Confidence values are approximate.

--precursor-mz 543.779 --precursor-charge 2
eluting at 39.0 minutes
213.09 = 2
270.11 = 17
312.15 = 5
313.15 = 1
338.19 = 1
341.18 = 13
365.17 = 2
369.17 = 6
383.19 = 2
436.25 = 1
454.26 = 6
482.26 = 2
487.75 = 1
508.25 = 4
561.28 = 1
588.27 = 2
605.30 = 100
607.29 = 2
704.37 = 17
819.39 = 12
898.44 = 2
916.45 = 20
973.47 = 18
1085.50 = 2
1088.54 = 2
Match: VEGPVPEGFR - very likely, 90%
Formula: C49H75N13O15 | Source protein: TATA-box binding protein associated factor, RNA polymerase I subunit C (TAF1C, A0AAA9RTB5) | Organism: Bos taurus | Precursor neutral mass: 1085.543 Da
Annotated peaks: 605.30 (y5); 704.37 (y6); 454.26 (a5); 508.25 (y4); 588.27 (y5-NH3); 482.26 (b5); 383.19 (b4)

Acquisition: The sample was sourced from Bos taurus. Sample details: strain: Holstein (donor dams); material: pooled embryos; setting: developed in vivo; time: blastocyst. The proteins were cleaved with trypsin. Note that the instrument was timsTOF Pro.